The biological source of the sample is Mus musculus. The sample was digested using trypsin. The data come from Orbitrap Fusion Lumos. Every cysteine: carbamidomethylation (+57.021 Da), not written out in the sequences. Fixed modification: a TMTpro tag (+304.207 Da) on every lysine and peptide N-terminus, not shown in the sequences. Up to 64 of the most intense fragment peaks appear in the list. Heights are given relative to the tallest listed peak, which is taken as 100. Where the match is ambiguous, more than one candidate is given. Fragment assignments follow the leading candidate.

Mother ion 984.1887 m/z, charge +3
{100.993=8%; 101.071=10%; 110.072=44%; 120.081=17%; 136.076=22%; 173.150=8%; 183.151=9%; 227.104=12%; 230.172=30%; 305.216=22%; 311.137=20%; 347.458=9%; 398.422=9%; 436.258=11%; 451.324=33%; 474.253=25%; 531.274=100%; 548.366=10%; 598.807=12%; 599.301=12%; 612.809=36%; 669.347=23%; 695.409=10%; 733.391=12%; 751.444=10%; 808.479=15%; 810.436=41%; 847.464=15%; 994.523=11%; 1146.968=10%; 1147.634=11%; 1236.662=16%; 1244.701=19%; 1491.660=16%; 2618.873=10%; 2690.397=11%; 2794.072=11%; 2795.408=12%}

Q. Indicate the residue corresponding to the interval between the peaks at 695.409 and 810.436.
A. The residue matching the gap of 115.027 is aspartate (D), residue mass 115.027.

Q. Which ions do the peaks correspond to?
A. 101.071 Imm-Q, 110.072 Imm-H, 120.081 Imm-F, 136.076 Imm-Y, 227.104 int PE, 305.216 cleaved tag, 436.258 int QLPP, 451.324 y1, 474.253 b6(2+), 531.274 b7(2+), 612.809 b8(2+), 669.347 b9(2+), 695.409 b4, 733.391 b10(2+), 751.444 y3, 808.479 y4, 810.436 b5, 1147.634 y7, 1244.701 y8

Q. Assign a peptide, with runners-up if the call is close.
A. TFAADHNYLQQLPPEIGNWK
Reliability: probable, 90%
Next best: none close

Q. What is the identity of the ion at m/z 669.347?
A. You are looking at b9(2+) at m/z 669.347, which corresponds to the first 9 residues (TFAADHNYL), charge 2+.